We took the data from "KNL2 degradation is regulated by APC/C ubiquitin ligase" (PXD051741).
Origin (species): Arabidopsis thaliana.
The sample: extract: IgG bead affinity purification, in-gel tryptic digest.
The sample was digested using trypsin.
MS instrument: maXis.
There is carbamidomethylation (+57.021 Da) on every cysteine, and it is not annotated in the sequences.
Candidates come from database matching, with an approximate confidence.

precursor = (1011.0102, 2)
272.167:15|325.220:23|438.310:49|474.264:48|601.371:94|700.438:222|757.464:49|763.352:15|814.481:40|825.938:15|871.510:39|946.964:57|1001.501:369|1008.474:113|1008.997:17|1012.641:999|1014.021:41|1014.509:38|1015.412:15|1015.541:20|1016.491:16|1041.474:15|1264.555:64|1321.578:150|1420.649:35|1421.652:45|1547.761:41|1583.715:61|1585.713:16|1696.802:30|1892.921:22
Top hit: KPVLYVGGGCLNSSDELGR [firm]
Modified residues: only the fixed ones | Calculated mass: 2020.0048 Da | Matched intensity: 40% | Bond coverage: 10 of 18 | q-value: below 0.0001 | Measured neutral mass: 2020.006 Da | Order not fixed by the main ion series: P2-V3, C10-N12, S13-D15, E16-R19
What each peak is: 325.22 = b3+ | 438.31 = b4+ | 474.26 = y4+ | 601.37 = b5+ | 700.44 = b6+ | 757.46 = b7+ | 763.35 = y7+ | 814.48 = b8+ | 871.51 = b9+ | 946.96 = y18++ | 1014.51 = b10-NH3+ | 1264.56 = y12+ | 1321.58 = y13+ | 1420.65 = y14+ | 1421.65 = y14+ iso1 | 1547.76 = b15+ | 1583.72 = y15+ | 1696.80 = y16+ | 1892.92 = y18+